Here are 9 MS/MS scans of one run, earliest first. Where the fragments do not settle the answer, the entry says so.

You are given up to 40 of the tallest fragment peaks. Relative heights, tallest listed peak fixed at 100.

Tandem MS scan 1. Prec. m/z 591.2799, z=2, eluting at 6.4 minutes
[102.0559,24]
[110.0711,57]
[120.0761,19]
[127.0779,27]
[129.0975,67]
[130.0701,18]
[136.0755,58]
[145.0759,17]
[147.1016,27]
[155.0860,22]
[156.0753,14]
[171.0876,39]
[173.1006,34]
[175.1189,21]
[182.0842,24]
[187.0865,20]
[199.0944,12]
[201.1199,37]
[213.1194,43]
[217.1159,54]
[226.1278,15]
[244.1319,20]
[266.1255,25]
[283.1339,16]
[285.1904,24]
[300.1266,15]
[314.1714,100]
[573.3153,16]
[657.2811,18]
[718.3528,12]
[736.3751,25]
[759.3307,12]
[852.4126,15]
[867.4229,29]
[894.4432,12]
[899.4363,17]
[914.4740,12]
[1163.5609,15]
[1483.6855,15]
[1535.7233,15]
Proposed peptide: VVHQGSQYTY
ID confidence: 55%
Peak labels: 110.0711 is imm H; 136.0755 is imm Y; 182.0842 is y1; 283.1339 is y2; 718.3528 is b7-18; 736.3751 is b7; 899.4363 is b8

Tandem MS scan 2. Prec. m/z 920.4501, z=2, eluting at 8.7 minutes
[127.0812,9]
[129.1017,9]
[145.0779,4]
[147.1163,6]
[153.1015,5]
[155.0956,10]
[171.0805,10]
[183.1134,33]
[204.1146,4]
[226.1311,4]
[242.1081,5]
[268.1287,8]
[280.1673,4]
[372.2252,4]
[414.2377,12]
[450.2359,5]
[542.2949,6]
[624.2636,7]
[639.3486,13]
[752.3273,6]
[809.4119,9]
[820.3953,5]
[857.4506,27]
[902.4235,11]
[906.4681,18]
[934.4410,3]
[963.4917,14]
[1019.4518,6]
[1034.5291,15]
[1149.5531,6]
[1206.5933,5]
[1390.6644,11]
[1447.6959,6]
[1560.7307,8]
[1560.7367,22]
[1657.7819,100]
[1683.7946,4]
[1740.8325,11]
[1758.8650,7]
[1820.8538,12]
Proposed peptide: VGPPGSNGNPGPP[+15.9949]GPPGPSGK
ID confidence: 40%
Peak labels: 129.1017 is a2; 542.2949 is y6; 639.3486 is y7; 809.4119 is y9; 906.4681 is y10; 934.4410 is b11; 963.4917 is y11; 1683.7946 is y19; 1740.8325 is y20

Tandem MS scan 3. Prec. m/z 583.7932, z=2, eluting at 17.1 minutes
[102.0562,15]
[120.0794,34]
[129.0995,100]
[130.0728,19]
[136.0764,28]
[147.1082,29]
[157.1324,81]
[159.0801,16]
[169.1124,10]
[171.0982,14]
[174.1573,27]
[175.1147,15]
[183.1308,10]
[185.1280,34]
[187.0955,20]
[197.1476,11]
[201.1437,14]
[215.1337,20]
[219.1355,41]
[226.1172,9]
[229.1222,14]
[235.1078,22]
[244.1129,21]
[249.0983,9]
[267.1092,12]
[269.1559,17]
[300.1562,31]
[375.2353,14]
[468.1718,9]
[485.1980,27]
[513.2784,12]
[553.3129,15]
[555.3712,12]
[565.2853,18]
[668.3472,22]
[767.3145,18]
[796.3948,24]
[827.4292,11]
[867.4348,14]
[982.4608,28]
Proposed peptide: AIDAGADGVQIH
ID confidence: 99%
Precursor error: -0.8 ppm
Backbone bonds with an ion: 6 of 11
Peak labels: 157.1324 is a2; 185.1280 is b2; 269.1559 is y2; 300.1562 is b3; 553.3129 is y5; 668.3472 is y6; 796.3948 is y8; 867.4348 is y9; 982.4608 is y10

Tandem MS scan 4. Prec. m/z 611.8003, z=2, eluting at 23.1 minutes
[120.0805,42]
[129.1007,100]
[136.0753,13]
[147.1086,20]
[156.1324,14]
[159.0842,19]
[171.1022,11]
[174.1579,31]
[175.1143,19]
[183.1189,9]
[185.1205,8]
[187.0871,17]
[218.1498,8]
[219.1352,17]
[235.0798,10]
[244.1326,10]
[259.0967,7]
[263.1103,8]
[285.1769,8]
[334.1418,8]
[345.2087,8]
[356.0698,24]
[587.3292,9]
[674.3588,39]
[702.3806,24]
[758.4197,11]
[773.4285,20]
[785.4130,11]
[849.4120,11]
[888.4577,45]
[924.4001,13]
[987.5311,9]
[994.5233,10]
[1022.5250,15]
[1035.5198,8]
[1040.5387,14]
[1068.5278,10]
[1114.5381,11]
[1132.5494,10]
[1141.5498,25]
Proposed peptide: DAFDVSNAVQR isolated at M+1
ID confidence: 99%
Backbone bonds with an ion: 5 of 10
Peak labels: 120.0805 is imm F; 334.1418 is b3; 587.3292 is y5; 674.3588 is y6; 773.4285 is y7; 888.4577 is y8; 1035.5198 is y9

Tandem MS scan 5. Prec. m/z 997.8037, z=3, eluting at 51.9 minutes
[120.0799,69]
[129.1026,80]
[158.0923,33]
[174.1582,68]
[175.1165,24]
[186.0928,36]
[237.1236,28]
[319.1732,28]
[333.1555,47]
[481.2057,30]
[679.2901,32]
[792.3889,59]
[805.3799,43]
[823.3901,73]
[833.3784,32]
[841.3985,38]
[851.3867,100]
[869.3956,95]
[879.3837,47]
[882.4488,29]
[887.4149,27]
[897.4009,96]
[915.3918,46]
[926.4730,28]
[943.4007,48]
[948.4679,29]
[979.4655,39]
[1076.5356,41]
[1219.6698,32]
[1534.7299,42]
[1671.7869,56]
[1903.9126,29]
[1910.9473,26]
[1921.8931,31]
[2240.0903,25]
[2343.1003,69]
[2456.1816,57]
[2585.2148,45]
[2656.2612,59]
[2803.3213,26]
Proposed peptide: NAFAELSN[+0.9840]VEEIHGGSAWGAGVIASSDGSR isolated at M+2
ID confidence: 70%
Lower-ranked matches: NAFAELSNVEEIHGGSAWGAGVIASSDGSR isolated at M+3 [20%]
Peak labels for the leading candidate: 120.0799 is imm F; 158.0923 is a2; 175.1165 is y1; 319.1732 is y3; 333.1555 is b3; 679.2901 is y7; 792.3889 is y8; 948.4679 is y10; 1076.5356 is y12; 1534.7299 is y17; 1671.7869 is y18

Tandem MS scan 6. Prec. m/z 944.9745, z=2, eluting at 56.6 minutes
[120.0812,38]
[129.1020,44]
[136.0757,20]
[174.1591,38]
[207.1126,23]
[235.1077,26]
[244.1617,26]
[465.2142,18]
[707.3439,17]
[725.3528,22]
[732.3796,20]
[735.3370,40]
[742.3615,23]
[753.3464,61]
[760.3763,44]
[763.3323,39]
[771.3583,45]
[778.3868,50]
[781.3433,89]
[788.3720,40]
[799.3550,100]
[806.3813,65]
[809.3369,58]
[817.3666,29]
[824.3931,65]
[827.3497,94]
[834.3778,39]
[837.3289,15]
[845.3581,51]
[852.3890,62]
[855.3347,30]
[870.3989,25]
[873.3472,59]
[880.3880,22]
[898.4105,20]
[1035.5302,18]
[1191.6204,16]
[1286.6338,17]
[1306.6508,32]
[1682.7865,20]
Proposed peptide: AYFTVDGVDYSEAILPK isolated at M+1
ID confidence: 90%
Backbone bonds with an ion: 5 of 16
Peak labels: 120.0812 is imm F; 129.1020 is y1-18; 136.0757 is imm Y; 207.1126 is a2; 235.1077 is b2; 244.1617 is y2; 465.2142 is b4-18; 1035.5302 is y9; 1191.6204 is y11; 1306.6508 is y12

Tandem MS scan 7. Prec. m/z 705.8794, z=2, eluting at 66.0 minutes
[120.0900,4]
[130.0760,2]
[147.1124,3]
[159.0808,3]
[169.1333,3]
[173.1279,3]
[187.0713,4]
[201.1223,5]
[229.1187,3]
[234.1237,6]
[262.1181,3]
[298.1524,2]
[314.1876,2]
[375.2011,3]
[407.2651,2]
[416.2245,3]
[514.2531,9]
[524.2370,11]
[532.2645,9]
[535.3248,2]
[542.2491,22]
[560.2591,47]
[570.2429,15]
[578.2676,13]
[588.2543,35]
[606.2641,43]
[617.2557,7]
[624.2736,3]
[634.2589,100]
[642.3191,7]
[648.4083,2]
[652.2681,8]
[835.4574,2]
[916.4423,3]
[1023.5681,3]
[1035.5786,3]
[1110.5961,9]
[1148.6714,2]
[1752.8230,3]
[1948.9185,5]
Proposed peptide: DAISNNFIQFLK isolated at M+1
ID confidence: 90%
Backbone bonds with an ion: 7 of 11
Peak labels: 147.1124 is y1; 187.0713 is b2; 407.2651 is y3; 535.3248 is y4; 648.4083 is y5; 1023.5681 is y8; 1110.5961 is y9

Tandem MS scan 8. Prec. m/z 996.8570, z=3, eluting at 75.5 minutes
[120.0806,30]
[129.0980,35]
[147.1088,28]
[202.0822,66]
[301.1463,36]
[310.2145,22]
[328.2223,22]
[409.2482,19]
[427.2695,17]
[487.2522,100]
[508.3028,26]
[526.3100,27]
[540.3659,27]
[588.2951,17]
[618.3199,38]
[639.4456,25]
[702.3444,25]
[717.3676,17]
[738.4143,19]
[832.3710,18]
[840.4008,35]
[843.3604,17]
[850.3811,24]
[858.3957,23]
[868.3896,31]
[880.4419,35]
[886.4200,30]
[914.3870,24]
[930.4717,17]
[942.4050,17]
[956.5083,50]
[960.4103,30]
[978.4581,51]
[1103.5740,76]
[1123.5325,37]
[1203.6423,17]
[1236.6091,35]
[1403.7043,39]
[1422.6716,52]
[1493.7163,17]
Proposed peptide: LLTIVVVGGGPTGVETAGELQDYVDQDLK isolated at M+2
ID confidence: 90%
Backbone bonds with an ion: 10 of 28
Peak labels: 301.1463 is y5-17^2+; 310.2145 is b3-18; 328.2223 is b3; 540.3659 is b5; 618.3199 is y5; 639.4456 is b6; 717.3676 is y6; 880.4419 is y7; 978.4581 is y8-17; 1123.5325 is y9; 1236.6091 is y10; 1422.6716 is y12; 1493.7163 is y13

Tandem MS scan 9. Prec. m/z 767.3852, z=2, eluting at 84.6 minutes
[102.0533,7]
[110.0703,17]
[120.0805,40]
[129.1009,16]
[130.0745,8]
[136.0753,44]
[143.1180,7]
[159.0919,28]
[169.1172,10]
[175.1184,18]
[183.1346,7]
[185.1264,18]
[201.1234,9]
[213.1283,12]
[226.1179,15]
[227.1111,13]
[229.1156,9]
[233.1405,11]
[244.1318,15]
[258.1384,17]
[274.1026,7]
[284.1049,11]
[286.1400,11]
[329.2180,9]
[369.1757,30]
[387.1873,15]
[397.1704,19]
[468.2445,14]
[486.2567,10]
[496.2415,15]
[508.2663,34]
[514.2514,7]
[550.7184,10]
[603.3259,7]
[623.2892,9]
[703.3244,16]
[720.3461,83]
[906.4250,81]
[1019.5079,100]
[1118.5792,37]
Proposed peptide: EN[+0.9840]GLVLWPDFWR isolated at M+1
ID confidence: 90%
Backbone bonds with an ion: 7 of 11
Peak labels: 102.0533 is a1; 120.0805 is imm F; 159.0919 is imm W; 175.1184 is y1; 274.1026 is a3; 286.1400 is int N[+0.9840]GL; 397.1704 is b4-18; 486.2567 is a5; 496.2415 is b5-18; 508.2663 is y3; 514.2514 is b5; 623.2892 is y4; 703.3244 is y5-17; 720.3461 is y5; 906.4250 is y6; 1019.5079 is y7; 1118.5792 is y8

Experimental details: enzyme=trypsin.